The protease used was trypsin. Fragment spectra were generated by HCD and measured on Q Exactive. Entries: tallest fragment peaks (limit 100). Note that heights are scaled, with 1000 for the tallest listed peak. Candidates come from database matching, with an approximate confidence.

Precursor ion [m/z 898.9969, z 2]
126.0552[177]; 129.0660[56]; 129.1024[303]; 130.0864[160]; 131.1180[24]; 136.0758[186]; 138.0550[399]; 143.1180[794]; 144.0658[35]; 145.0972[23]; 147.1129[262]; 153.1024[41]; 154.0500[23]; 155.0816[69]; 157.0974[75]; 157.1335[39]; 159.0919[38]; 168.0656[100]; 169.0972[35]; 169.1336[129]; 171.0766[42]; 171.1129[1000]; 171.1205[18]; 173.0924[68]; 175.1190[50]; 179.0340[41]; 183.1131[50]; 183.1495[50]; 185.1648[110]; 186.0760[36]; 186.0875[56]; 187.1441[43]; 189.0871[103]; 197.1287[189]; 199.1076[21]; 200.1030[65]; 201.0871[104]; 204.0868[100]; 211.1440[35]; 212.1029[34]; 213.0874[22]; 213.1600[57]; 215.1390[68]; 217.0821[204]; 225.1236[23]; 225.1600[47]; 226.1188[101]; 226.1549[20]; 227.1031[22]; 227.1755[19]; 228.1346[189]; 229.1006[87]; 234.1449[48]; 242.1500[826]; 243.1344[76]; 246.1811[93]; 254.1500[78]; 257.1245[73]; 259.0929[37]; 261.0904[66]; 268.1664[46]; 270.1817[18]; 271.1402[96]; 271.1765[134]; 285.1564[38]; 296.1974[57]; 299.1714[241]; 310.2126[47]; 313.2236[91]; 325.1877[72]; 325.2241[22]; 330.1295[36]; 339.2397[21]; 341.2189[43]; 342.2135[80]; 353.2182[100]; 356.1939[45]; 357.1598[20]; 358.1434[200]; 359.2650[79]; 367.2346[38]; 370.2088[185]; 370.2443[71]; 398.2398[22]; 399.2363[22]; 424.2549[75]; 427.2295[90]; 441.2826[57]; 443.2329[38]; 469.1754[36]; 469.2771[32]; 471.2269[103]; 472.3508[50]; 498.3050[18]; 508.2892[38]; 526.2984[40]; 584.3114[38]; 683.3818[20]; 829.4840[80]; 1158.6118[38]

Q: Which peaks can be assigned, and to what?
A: {"147.1129": "y1 +K", "246.1811": "y2 +V", "359.2650": "y3 +I", "472.3508": "y4 +I", "829.4840": "y7 +PME", "1158.6118": "y10 +AEE", "171.1129": "b2 +AV", "242.1500": "b3 +A", "341.2189": "b4 +V", "398.2398": "b5 +G", "469.2771": "b6 +A", "526.2984": "b7 +G", "129.1024": "y1-H2O", "130.0864": "y1-NH3", "153.1024": "b2-H2O", "508.2892": "b7-H2O", "143.1180": "a2", "313.2236": "a4", "370.2443": "a5", "441.2826": "a6", "498.3050": "a7", "186.0875": "internal-GAG", "228.1346": "internal-AVG", "270.1817": "internal-VAV", "285.1564": "internal-VGAG", "299.1714": "internal-AVGA", "330.1295": "internal-AEE", "358.1434": "internal-EPM", "471.2269": "internal-PMEI", "584.3114": "internal-PMEII", "683.3818": "internal-PMEIIV"}

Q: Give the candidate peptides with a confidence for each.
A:
#1 AVAVGAGIAEEPMEIIVK (99%)

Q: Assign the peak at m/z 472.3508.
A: Peak m/z 472.3508 -> y4: the last 4 residues (IIVK), charge 1+.

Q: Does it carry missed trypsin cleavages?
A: Missed cleavages: none.

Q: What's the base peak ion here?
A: The ion b2 accounts for m/z 171.1129: the first 2 residues (AV), charge 1+.